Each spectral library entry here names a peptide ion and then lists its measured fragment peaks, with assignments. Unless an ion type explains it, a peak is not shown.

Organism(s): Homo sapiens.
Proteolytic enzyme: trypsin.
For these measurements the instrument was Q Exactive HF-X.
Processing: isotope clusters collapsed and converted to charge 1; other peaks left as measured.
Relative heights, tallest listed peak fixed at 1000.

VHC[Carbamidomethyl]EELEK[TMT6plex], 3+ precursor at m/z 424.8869
102.0548,338 E immonium
110.0712,345 H immonium
133.0429,42 C(cam) immonium
209.1396,75 a2
215.1388,46 EL-CO internal
225.1233,42 EL-H2O internal
230.1699,391 whole tag
237.1344,550 b2
243.1341,18 EL internal
244.1575,110 y2-H2O++
290.0804,117 C[Carbamidomethyl]E internal
298.0966,131 HC[Carbamidomethyl] internal
359.2488,24 y1-NH3
376.2754,1000 y1
397.1649,269 b3
401.1122,51 C[Carbamidomethyl]EE-H2O internal
419.1226,179 C[Carbamidomethyl]EE internal
427.1389,57 HC[Carbamidomethyl]E internal
487.3077,379 y2-H2O
498.2122,31 a4
505.3183,771 y2
526.2075,222 b4
556.1815,115 HC[Carbamidomethyl]EE internal
618.4023,97 y3
627.2549,54 a5
637.2388,46 b5-H2O
655.2501,221 b5
768.3345,15 b6
Est. probability: 0.99